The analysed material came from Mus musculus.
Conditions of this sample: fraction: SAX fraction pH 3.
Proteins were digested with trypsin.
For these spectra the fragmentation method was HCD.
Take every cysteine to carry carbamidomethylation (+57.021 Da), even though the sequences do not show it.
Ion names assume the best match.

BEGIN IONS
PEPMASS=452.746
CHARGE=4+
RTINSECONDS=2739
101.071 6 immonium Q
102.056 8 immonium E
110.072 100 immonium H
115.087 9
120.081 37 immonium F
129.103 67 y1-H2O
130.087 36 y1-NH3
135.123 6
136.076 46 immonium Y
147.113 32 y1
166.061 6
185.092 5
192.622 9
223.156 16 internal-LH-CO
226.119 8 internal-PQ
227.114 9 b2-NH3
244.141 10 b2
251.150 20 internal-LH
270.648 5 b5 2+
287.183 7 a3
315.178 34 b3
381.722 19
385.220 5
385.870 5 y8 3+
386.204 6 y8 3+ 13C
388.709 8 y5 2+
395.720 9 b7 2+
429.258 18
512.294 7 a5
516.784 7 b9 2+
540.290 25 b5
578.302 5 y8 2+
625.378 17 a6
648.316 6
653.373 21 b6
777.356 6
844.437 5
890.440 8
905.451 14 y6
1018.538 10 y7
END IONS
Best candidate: SRAPQLHLEYRFYK
Match probability: 99%
Modifications: none
Elemental formula: C84H126N24O21
Backbone bonds with an ion: 8 of 13
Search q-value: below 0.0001
Stretches of unproven order: S1-R2, P4-Q5, Y10-Y13